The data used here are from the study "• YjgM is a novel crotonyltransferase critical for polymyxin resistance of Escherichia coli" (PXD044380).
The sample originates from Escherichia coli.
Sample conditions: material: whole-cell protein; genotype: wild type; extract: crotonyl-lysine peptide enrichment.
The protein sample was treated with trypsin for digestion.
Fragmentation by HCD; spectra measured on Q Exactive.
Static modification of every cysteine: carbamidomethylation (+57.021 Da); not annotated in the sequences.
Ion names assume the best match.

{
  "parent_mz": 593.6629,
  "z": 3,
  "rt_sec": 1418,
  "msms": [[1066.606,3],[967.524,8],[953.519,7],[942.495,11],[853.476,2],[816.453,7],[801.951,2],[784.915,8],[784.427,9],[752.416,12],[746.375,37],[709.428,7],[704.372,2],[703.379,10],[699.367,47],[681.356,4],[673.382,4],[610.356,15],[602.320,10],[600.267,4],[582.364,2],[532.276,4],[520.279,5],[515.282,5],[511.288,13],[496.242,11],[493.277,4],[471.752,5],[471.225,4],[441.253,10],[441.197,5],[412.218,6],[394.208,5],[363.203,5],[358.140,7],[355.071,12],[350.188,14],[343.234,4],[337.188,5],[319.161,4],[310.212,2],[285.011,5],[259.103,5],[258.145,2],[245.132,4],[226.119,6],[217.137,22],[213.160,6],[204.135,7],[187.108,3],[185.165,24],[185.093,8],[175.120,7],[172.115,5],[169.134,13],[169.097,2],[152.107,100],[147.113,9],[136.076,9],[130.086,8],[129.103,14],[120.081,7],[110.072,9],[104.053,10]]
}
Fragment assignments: 129.103: y1-H2O | 130.086: y1-NH3 | 147.113: y1 | 169.134: a2 | 187.108: y2-NH3 | 204.135: y2 | 226.119: internal-PAG | 258.145: y4++ | 259.103: internal-SGN | 319.161: y3 | 350.188: y6++ | 394.208: b5-H2O | 412.218: b5 | 493.277: b6-H2O | 496.242: internal-PSK[+68.0262]D | 511.288: b6 | 515.282: y4 | 582.364: a7 | 602.320: y5 | 610.356: b7 | 681.356: y6-H2O | 699.367: y6 | 709.428: b8 | 853.476: b10 | 967.524: b11
Sequence: VPAGSVVVSGNLPSK[+68.0262]DGK (high)
Theoretical neutral mass: 1777.9574 Da | Explained intensity: 36% | Source protein: 2,3,4,5-tetrahydropyridine-2,6-dicarboxylate N-succinyltransferase (dapD, Q8X8Y7) | Residues: 227-244 | Stretches of unproven order: V1-S5, S9-G10